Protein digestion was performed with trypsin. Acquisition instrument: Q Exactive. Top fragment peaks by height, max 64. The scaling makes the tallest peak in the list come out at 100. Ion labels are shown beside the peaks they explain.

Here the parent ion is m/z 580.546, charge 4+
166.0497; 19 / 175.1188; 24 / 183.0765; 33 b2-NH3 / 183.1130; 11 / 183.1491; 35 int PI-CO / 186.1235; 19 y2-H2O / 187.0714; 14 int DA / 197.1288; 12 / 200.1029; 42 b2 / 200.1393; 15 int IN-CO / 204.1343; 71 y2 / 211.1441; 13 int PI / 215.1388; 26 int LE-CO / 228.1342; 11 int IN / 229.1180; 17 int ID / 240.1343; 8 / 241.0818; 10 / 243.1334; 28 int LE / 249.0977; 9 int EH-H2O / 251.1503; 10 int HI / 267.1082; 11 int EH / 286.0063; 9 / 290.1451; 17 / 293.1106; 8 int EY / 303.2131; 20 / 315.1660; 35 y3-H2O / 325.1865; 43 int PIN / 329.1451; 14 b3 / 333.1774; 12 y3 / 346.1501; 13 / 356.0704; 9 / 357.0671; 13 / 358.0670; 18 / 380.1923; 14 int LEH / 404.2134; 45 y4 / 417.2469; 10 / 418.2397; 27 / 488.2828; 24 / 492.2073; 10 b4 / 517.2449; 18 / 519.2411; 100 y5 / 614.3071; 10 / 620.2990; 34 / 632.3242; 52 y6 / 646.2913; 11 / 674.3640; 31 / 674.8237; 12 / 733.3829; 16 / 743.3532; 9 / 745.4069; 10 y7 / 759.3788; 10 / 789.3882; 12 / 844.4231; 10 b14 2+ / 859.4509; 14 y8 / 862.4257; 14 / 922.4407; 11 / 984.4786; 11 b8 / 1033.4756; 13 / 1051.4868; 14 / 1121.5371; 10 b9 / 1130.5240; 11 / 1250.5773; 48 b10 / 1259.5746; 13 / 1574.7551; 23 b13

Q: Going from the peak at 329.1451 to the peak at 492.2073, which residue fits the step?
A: A residue mass of 163.0633, that of tyrosine (Y), matches the observed gap of 163.0622.

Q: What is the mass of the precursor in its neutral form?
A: 2318.155 Da, which is the difference m/z − 1.00728 multiplied by 4.

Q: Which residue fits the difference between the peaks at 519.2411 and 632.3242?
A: Delta = 113.0831; match: leucine or isoleucine (L/I) (residue mass 113.0841).

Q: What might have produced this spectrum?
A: AQEYLEHIHEPINIIDAEGK
Conf.: 99%
Alternative assignments: none found

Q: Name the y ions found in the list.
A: y2, y3, y4, y5, y6, y7 and y8.

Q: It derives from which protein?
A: Imidazolonepropionase (hutI, A0A0B6AFB6), residues 54 to 73.